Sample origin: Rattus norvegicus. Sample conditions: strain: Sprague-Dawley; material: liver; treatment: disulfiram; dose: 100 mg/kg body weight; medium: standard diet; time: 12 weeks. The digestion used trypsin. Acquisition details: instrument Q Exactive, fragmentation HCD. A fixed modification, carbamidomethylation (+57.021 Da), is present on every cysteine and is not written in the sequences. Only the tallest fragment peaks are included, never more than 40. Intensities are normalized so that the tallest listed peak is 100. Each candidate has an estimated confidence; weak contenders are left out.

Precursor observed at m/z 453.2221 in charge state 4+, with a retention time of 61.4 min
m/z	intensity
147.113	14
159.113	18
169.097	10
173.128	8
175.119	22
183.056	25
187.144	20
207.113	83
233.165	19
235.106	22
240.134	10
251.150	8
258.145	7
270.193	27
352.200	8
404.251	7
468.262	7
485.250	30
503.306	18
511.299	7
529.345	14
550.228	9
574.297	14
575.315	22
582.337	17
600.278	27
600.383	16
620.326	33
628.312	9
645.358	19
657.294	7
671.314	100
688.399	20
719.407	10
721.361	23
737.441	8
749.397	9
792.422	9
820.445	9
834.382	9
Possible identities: {"AAETHFGFETVSEKEK": "90%"}
Cleavages seen: 5 of 15
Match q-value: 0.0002
Observed mass: 1808.859 Da
Peak labels:
- 620.326: y5
- 147.113: y1
- 820.445: y7
- 657.294: b6
- 404.251: y3
- 258.145: y2-H2O
Likely co-fragmented peptide: AYADFYR, charge 2, m/z 453.21; its peaks: y1 175.119, b2 235.106, y3 485.250, y4 600.278, y5 671.314, y6 834.382